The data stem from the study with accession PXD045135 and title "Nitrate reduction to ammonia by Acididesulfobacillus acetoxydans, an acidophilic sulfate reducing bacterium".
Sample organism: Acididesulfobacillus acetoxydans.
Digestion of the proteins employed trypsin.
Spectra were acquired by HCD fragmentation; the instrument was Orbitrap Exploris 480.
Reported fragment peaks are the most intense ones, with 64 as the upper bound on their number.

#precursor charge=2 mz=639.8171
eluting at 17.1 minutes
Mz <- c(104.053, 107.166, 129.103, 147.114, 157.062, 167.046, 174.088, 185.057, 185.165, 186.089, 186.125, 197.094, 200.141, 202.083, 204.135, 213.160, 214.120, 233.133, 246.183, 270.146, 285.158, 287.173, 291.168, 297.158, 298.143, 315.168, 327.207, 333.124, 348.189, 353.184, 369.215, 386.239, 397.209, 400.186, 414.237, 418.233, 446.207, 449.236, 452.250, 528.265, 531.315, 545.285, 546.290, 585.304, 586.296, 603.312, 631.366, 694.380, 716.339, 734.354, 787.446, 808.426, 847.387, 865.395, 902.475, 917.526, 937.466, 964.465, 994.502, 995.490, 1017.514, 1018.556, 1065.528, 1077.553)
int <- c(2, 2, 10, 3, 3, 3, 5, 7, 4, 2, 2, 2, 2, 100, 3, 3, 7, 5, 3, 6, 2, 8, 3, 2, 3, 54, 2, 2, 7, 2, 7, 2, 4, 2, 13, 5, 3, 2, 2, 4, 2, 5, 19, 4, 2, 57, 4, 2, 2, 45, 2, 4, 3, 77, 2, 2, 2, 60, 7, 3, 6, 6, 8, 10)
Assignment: SNIVMMGPTGSGK (confidence 99%)
Modifications: none | Elemental formula: C52H91N15O18S2 | Monoisotopic mass: 1277.6108 Da | Precursor error: +6.9 ppm | Explained intensity: 81% | Backbone bonds with an ion: 11 of 12 | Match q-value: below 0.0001 | Protein's organism: Acididesulfobacillus acetoxydans | Precursor neutral mass: 1277.620 Da | Order taken from the database: S1-N2
Peak labels:
- b2, 202.083
- y9, 865.395
- y10, 964.465
- y7, 603.312
- b3, 315.168
- y8, 734.354
- y6, 546.290
- b4, 414.237
- y1-H2O, 129.103
- y11, 1077.553
- a3, 287.173
- y4, 348.189
- b2-NH3, 185.057
- a2, 174.088
- y7-H2O, 585.304
- int IV-CO, 185.165
- b4-NH3, 397.209
- y3, 291.168
- y1, 147.114
- y9-H2O, 847.387
- int IV, 213.160
- y2, 204.135
- b3-NH3, 298.143
- y2-H2O, 186.125
- y8-H2O, 716.339
- b3-H2O, 297.158
- y5, 449.236
- int NIV, 327.207
- Imm-M, 104.053
- int PTGSG, 400.186
- a4, 386.239